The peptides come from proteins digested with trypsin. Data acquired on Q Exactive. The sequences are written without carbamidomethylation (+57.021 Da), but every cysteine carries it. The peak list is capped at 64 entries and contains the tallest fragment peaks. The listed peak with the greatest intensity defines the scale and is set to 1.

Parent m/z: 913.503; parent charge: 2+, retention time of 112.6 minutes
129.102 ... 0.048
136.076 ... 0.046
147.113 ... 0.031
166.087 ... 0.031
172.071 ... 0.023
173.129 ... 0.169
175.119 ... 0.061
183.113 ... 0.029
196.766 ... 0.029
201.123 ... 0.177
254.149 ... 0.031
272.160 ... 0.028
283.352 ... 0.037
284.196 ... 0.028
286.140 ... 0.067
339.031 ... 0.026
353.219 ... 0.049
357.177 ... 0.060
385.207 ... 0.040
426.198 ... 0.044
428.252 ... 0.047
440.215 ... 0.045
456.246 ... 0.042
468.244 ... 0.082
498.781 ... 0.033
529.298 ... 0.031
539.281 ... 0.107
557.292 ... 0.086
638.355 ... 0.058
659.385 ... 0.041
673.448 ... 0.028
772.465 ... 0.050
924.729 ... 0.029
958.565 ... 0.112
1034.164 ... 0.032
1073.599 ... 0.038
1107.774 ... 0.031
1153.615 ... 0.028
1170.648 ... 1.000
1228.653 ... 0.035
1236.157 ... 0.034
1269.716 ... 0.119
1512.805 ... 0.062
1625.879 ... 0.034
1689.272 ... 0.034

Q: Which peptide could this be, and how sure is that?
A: TVLGDAVPDSVLTQAAIR
Confidence in the match: almost certain, 99%
Alternative assignments: none

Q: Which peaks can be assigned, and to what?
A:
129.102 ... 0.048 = ?
136.076 ... 0.046 = ?
147.113 ... 0.031 = ?
166.087 ... 0.031 = ?
172.071 ... 0.023 = ?
173.129 ... 0.169 = a2
175.119 ... 0.061 = y1
183.113 ... 0.029 = b2-H2O
196.766 ... 0.029 = ?
201.123 ... 0.177 = b2
254.149 ... 0.031 = ?
272.160 ... 0.028 = ?
283.352 ... 0.037 = ?
284.196 ... 0.028 = ?
286.140 ... 0.067 = LGD internal
339.031 ... 0.026 = ?
353.219 ... 0.049 = b4-H2O
357.177 ... 0.060 = LGDA internal
385.207 ... 0.040 = VLGD internal
426.198 ... 0.044 = ?
428.252 ... 0.047 = ?
440.215 ... 0.045 = ?
456.246 ... 0.042 = ?
468.244 ... 0.082 = b5-H2O
498.781 ... 0.033 = ?
529.298 ... 0.031 = a6
539.281 ... 0.107 = b6-H2O
557.292 ... 0.086 = b6
638.355 ... 0.058 = b7-H2O
659.385 ... 0.041 = y6
673.448 ... 0.028 = ?
772.465 ... 0.050 = y7
924.729 ... 0.029 = ?
958.565 ... 0.112 = y9
1034.164 ... 0.032 = ?
1073.599 ... 0.038 = y10
1107.774 ... 0.031 = ?
1153.615 ... 0.028 = y11-NH3
1170.648 ... 1.000 = y11
1228.653 ... 0.035 = ?
1236.157 ... 0.034 = ?
1269.716 ... 0.119 = y12
1512.805 ... 0.062 = y15
1625.879 ... 0.034 = y16
1689.272 ... 0.034 = ?

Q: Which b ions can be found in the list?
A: b2 and b6.

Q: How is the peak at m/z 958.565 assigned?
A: m/z 958.565: y9, the last 9 residues (SVLTQAAIR), charge 1+.

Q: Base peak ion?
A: The ion observed at m/z 1170.648 is y11. It represents the last 11 residues (PDSVLTQAAIR), charge 1+.

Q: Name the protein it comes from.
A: HBS1-like protein (A0A8C4E673), residues 93 to 110; the same sequence is also encoded elsewhere (other genes: 6).